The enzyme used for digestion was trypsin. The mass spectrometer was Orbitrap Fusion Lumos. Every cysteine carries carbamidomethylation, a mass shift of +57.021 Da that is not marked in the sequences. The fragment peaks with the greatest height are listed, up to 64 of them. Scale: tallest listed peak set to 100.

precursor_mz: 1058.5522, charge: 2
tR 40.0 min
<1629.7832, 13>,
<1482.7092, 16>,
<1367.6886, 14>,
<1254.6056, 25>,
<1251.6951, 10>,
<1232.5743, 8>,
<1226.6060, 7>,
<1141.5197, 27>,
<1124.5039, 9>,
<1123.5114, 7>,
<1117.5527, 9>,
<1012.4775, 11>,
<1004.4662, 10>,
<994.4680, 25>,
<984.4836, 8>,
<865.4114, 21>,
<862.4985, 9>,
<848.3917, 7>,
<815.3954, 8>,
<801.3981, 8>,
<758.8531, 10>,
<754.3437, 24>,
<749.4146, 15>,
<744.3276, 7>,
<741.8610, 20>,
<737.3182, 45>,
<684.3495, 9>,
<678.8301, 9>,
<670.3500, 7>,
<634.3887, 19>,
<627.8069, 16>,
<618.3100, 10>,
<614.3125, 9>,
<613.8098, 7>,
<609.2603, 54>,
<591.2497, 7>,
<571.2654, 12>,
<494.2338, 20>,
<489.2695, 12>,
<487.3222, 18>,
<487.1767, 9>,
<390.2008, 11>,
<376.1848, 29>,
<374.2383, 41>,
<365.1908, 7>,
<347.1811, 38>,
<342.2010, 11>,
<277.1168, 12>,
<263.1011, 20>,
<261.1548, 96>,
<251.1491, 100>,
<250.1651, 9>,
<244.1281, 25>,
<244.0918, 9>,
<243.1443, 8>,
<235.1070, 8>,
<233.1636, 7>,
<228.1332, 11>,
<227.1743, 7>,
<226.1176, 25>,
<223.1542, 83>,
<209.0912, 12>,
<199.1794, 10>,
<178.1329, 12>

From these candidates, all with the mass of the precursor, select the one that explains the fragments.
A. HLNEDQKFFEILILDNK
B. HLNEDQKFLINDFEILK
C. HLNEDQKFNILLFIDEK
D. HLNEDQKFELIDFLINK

Answer: D
Matches (b and y ions) = 11 for A, 8 for B, 8 for C and 24 for D.

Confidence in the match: high
Ions assigned:
mz,ion
251.1491,b2
261.1548,y2
223.1542,a2
609.2603,b5
737.3182,b6
374.2383,y3
347.1811,b3-H2O
376.1848,int(IDF)
1141.5197,b9
994.4680,b8-H2O
1254.6056,b10
244.1281,y2-NH3
865.4114,b7
741.8610,b12²⁺
494.2338,b4
263.1011,int(DF)
634.3887,y5
487.3222,y4
1482.7092,b12
627.8069,b10²⁺
749.4146,y6
1367.6886,b11
1629.7832,b13
571.2654,b9²⁺
277.1168,int(FE)
489.2695,int(LIDF)
390.2008,int(FEL)
1012.4775,b8
228.1332,int(LN)
342.2010,int(LID)
199.1794,int(LI-CO)
1251.6951,y10
244.0918,int(NE)
862.4985,y7
684.3495,b11²⁺
487.1767,int(NEDQ)
1124.5039,b9-NH3
815.3954,b13²⁺
984.4836,a8
235.1070,int(DF-CO)
243.1443,y2-H2O
365.1908,b3
591.2497,b5-H2O
848.3917,b7-NH3
1226.6060,a10
227.1743,int(LI)
1123.5114,b9-H2O